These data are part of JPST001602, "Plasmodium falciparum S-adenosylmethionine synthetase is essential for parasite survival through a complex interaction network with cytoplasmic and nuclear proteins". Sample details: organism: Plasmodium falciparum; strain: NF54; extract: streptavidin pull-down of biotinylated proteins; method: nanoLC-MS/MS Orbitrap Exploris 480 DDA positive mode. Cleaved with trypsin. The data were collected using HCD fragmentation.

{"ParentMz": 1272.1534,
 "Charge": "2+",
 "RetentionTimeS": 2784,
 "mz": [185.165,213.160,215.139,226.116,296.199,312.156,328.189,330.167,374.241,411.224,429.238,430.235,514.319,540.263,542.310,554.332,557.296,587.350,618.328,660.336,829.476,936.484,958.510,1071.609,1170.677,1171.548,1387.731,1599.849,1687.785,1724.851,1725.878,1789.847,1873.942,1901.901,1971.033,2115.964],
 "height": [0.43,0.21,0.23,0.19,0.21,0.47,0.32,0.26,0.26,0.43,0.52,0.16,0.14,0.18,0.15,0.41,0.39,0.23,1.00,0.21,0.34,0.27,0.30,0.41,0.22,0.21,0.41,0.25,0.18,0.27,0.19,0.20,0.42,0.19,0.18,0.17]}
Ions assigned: 374.241 y3 +NLK, 587.350 y5 +NV, 829.476 y7 +EI, 958.510 y8 +E, 1071.609 y9 +L, 1170.677 y10 +V, 1599.849 y14, 1873.942 y16 +NC[Carbamidomethyl], 215.139 b2 +LT, 557.296 b5 +VNE, 296.199 b3-H2O, 411.224 b4-NH3, 540.263 b5-NH3, 429.238 internal-DTVL
Proposed peptide: LTVNEINC[Carbamidomethyl]NVDTVLEEINVNLK
Posterior probability: 90%
Elemental formula: C108H183N29O39S | Theoretical neutral mass: 2542.2949 Da | Error: -1.0 ppm | Explained intensity: 41% | Cleavages seen: 10 of 21 | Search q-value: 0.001 | Neutral mass: 2542.292 Da | Stretches of unproven order: L1-T2, V3-E5, N7-C8, N9-T12, E16-I17, N18-V19, N20-K22